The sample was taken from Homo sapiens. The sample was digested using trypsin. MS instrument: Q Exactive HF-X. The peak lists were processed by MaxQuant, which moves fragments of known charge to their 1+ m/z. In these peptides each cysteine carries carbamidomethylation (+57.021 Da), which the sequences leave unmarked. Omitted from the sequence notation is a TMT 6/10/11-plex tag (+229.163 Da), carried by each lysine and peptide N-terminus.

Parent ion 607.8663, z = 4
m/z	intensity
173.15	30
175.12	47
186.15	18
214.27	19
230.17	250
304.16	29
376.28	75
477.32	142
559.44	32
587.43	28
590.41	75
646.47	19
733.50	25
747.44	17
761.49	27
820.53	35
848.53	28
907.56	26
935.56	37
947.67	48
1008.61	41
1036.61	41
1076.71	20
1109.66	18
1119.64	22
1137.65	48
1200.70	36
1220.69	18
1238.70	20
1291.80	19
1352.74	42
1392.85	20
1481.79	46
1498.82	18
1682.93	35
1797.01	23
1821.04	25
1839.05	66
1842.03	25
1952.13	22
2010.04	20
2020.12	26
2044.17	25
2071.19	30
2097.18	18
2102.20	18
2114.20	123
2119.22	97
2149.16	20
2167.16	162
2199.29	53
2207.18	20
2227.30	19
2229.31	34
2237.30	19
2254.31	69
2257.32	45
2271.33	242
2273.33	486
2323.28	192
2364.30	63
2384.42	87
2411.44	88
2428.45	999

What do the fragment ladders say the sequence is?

The precursor appears at m/z 607.8663 with charge 4+; its neutral mass is 2427.436 Da.

y-ion ladder, read starting at the C-terminus, from H2O plus a proton (19.018):
y1 376.28: +357.26 = K(+229.16)
y2 477.32: +101.04 = T
y3 590.41: +113.09 = L/I
y4 947.67: +357.26 = K(+229.16)
y5 1076.71: +129.04 = E
y7 1291.80: +215.09 = a gap (could be N + T, or Q + S, in either order)
y8 1392.85: +101.05 = T
y? 1842.03: +449.18 = residues left unassigned
Step from the last y ion to MH+: 586.41 = K(+229.16) with the terminal +229.16

b ladder, read from the N-terminal end, beginning with a proton (1.007):
b1 587.43: +586.42 = K(+229.16) with the terminal +229.16
b3 761.49: +174.06 = possibly S + S
b4 848.53: +87.04 = S
b5 935.56: +87.03 = S
b6 1036.61: +101.05 = T
b7 1137.65: +101.04 = T
b8 1238.70: +101.05 = T
b9 1352.74: +114.04 = N
b10 1481.79: +129.05 = E
b11 1839.05: +357.26 = K(+229.16)
b12 1952.13: +113.08 = L/I
Last b ion to MH+ minus water: 458.30 = a gap (could be K(+229.16) + T, in either order)

Partial sequence: K<174.06>SSTTTNEKLTK. Mass does not tell L from I, so L stands for either.

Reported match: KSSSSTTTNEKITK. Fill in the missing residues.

The gap of 174.06 is SS, calculated 174.064.
Its calculated mass is 2427.436 Da, and the precursor gives 2427.436.

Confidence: 99%
Assigned peaks:
m/z 230.17: cleaved tag
m/z 376.28: y1
m/z 477.32: y2
m/z 559.44: a1
m/z 587.43: b1
m/z 590.41: y3
m/z 646.47: a2
m/z 733.50: a3
m/z 761.49: b3
m/z 820.53: a4
m/z 848.53: b4
m/z 907.56: a5
m/z 935.56: b5
m/z 947.67: y4
m/z 1008.61: a6
m/z 1036.61: b6
m/z 1076.71: y5
m/z 1109.66: a7
m/z 1119.64: b7-H2O
m/z 1137.65: b7
m/z 1220.69: b8-H2O
m/z 1238.70: b8
m/z 1291.80: y7
m/z 1352.74: b9
m/z 1392.85: y8
m/z 1481.79: b10
m/z 1821.04: b11-H2O
m/z 1839.05: b11
m/z 1842.03: y13
m/z 1952.13: b12
m/z 2428.45: prec